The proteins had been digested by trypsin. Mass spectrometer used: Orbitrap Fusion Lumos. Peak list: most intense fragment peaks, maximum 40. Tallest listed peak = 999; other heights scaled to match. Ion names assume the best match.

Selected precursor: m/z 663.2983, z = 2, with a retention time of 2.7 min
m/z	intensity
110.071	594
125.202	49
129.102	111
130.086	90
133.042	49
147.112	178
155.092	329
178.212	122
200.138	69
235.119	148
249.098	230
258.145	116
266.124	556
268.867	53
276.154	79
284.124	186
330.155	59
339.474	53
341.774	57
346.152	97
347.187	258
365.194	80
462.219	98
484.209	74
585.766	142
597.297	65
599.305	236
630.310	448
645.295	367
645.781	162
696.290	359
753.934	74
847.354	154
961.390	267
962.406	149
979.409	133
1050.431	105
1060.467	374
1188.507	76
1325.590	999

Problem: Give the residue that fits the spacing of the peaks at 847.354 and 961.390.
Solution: They sit 114.036 apart, and that matches asparagine (N) (residue mass 114.043).

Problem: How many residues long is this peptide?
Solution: A total of 12 residues.

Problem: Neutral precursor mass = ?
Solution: Evaluating 2 × (m/z − 1.00728) gives 1324.582 Da.

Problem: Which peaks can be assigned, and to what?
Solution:
  1325.590 prec
  110.071 imm(H)
  266.124 b2
  630.310 y6
  1060.467 y10
  696.290 b6
  961.390 y9
  347.187 y3
  249.098 b2-NH3
  284.124 internal PAD
  147.112 y1
  847.354 y8
  585.766 y11-H2O++
  979.409 b9
  258.145 y2-H2O
  129.102 y1-H2O
  1050.431 b10
  462.219 y4
  130.086 y1-NH3
  365.194 b3
  276.154 y2
  133.042 imm(C(cam))

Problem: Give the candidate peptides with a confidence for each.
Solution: HQVNGC[Carbamidomethyl]PADAEK (99%)

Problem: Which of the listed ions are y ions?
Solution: y1, y2, y3, y4, y6, y8, y9 and y10.